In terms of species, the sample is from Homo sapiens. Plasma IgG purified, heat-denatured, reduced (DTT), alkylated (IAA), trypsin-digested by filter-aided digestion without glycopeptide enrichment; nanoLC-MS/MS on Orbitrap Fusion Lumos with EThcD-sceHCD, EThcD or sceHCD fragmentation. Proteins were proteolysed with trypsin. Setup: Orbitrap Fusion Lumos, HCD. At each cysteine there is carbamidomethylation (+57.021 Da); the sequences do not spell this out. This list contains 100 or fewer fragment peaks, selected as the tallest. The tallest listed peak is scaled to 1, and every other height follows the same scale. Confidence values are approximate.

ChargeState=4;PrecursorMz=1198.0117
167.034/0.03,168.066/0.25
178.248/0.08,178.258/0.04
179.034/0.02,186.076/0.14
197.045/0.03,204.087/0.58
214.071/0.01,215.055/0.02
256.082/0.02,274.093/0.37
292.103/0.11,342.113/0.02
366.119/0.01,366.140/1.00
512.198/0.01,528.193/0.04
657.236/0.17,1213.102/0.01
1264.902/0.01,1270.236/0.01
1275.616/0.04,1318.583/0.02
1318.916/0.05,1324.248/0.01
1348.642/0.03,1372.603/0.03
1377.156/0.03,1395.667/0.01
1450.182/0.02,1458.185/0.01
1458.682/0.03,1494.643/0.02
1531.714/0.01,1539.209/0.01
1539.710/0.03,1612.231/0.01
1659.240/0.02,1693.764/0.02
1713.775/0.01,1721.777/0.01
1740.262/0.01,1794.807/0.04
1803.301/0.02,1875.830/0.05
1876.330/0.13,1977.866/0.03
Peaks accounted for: none
Peptide: no peptide assigned